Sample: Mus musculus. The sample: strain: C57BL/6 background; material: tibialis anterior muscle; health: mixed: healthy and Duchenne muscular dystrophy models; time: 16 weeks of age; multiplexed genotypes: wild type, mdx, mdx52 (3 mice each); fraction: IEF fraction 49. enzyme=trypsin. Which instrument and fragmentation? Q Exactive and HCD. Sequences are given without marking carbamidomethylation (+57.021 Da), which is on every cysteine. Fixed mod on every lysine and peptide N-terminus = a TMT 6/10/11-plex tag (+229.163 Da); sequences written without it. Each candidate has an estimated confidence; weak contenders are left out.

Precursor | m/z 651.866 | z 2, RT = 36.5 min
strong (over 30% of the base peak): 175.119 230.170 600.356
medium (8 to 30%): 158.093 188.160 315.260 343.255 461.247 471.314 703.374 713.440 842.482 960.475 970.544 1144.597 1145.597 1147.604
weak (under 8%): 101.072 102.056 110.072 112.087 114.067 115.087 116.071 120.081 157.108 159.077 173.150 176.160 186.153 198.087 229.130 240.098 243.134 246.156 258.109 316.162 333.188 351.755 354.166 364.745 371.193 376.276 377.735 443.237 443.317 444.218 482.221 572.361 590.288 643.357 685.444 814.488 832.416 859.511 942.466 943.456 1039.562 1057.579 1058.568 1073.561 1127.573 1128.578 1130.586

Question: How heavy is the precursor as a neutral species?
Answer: A neutral mass of 1301.717 Da follows from (m/z − 1.00728) × 2.

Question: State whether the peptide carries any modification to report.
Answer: Nope.

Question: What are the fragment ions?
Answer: 175.119 = y1 +R | 246.156 = y2 +A | 333.188 = y3 +S | 461.247 = y4 +Q | 590.288 = y5 +E | 703.374 = y6 +L | 832.416 = y7 +E | 960.475 = y8 +Q | 343.255 = b1 +I | 471.314 = b2 +Q | 600.356 = b3 +E | 713.440 = b4 +L | 842.482 = b5 +E | 970.544 = b6 +Q | 1057.579 = b7 +S | 157.108 = y1-H2O | 158.093 = y1-NH3 | 229.130 = y2-NH3 | 316.162 = y3-NH3 | 443.237 = y4-H2O | 444.218 = y4-NH3 | 942.466 = y8-H2O | 943.456 = y8-NH3 | 1039.562 = b7-H2O | 315.260 = a1 | 443.317 = a2 | 572.361 = a3 | 685.444 = a4 | 814.488 = a5 | 643.357 = parent-NH3^2+ | 159.077 = internal SA | 240.098 = internal QE-H2O | 243.134 = internal EL | 258.109 = internal QE | 371.193 = internal QEL | 101.072 = Q immonium | 102.056 = E immonium | 112.087 = R-NH3 immonium | 230.170 = cleaved tag

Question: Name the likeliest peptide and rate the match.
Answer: IQELEQSAR
Confidence: 0.99

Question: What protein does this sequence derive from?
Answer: Vesicle transport protein SEC20 (Bnip1, Q6QD59), residues 58 to 66.

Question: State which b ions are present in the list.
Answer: b1, b2, b3, b4, b5, b6 and b7.

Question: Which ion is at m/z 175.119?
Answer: The peak at m/z 175.119 belongs to y1, i.e. the last residue (R), charge 1+.

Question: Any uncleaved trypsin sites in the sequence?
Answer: No.